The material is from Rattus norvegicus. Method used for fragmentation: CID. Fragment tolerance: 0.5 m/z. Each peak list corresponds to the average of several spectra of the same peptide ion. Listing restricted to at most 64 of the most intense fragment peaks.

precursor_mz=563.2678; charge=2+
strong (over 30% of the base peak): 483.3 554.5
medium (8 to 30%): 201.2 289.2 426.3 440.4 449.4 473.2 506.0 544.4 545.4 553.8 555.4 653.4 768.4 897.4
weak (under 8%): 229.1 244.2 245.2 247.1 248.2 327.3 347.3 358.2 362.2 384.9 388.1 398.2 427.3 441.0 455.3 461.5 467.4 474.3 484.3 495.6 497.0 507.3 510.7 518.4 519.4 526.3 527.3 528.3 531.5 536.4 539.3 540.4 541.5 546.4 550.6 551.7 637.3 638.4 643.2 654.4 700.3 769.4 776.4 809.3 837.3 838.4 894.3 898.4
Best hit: DLEDVAGHGGR 99%
Elemental formula: C45H72N16O18
Calculated mass: 1124.5210 Da
Intensity explained: 63%
Order not fixed by the main ion series: V5-A6, G9-R11
Peak annotations: 289.2 = y3+, 426.3 = y4+, 483.3 = y5+, 653.4 = y7+, 327.3 = y7++, 768.4 = y8+, 897.4 = y9+, 449.4 = y9++, 506.0 = y10++, 229.1 = b2+, 358.2 = b3+, 473.2 = b4+, 700.3 = b7+, 837.3 = b8+, 440.4 = y9-H2O++, 201.2 = a2+, 554.5 = p-H2O++, 427.3 = y4+ isotope, 474.3 = b4+ isotope, 484.3 = y5+ isotope, 654.4 = y7+ isotope, 769.4 = y8+ isotope, 838.4 = b8+ isotope, 898.4 = y9+ isotope